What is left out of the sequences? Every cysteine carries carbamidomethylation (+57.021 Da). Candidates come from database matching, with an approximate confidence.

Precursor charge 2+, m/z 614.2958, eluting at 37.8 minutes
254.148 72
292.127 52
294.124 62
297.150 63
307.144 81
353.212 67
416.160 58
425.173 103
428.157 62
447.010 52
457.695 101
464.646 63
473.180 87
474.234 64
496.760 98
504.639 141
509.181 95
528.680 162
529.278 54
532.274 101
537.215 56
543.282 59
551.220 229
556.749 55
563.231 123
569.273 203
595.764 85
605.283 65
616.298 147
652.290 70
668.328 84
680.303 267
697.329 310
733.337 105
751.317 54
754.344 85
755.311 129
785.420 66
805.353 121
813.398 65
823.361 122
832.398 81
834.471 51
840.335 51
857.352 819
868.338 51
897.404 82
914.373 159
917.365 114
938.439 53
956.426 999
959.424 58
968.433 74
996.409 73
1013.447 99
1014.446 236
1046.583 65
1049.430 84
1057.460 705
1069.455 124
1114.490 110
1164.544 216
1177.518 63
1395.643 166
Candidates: unknown
Precursor neutral mass: 1226.577 Da

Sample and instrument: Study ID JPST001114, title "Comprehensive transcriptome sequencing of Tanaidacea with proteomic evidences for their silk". The analysed material came from Zeuxo ezoensis. Proteins were cut into peptides with trypsin. Source instrument: timsTOF Pro.